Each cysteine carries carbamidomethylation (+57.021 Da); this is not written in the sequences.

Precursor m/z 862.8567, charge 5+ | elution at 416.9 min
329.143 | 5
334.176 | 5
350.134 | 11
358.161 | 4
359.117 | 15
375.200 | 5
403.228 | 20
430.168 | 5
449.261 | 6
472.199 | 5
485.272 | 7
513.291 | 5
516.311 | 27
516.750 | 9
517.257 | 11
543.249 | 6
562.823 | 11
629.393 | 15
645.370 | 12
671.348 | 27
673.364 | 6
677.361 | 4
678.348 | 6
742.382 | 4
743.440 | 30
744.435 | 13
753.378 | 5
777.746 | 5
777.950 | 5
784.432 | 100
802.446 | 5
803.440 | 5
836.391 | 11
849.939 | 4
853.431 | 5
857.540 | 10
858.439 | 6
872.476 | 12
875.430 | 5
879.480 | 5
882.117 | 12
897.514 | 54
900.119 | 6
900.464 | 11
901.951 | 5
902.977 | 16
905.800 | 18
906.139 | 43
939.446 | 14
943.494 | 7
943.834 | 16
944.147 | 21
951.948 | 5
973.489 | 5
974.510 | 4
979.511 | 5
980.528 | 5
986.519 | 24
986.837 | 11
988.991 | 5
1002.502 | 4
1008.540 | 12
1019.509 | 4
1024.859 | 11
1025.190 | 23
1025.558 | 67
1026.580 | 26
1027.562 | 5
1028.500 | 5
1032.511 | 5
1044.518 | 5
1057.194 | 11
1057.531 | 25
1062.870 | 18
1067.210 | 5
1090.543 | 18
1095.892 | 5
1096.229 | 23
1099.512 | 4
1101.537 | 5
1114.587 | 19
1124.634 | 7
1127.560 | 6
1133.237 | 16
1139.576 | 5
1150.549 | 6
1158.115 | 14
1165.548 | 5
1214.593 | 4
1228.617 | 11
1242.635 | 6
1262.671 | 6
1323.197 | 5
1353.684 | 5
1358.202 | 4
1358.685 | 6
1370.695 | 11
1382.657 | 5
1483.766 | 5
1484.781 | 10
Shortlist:
  KLNEWLLQVNDELAAEEPLKGDLHALQQQNENLLDIR (firm)
Modifications: none
Chemical formula: C189H305N53O62
Matched intensity: 61%
Bonds covered: 25 of 36
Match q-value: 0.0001
From protein: Dystrophin (TRIADDRAFT_30356, B3S724)
Residues: 162-198
Neutral mass: 4309.247 Da
Fragment matches: internal VND 329.143, internal DEL 358.161, internal NDE 359.117, y3 403.228, internal NEW 430.168, b7^2 449.261, internal NDEL 472.199, b4 485.272, b8^2 513.291, y4 516.311, internal LNEW 543.249, b9^2 562.823, y5 629.393, b5 671.348, b11^2 677.361, y12^2 742.382, y6 743.440, b6 784.432, y22^3 858.439, y7 872.476, y23^3 882.117, b7 897.514, y15^2 902.977, y24^3 905.800, y24^3 M+1 906.139, y25^3 943.494, y25^3 M+1 943.834, y8 986.519, y17^2 988.991, b8-NH3 1008.540, y27^3 1024.859, y27^3 M+1 1025.190, b8 1025.558, y18-NH3^2 1044.518, y28^3 1062.870, y29^3 1095.892, y9 1114.587, b9 1124.634, y20^2 1158.115, y10 1242.635, y11-NH3 1353.684, y24^2 1358.202, y11 1370.695, y12 1483.766

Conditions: Organism: Trichoplax sp. H2. The sample: material: whole animals. Proteins were subjected to digestion with trypsin. The measurements used Q Exactive as the mass spectrometer and HCD for fragmentation.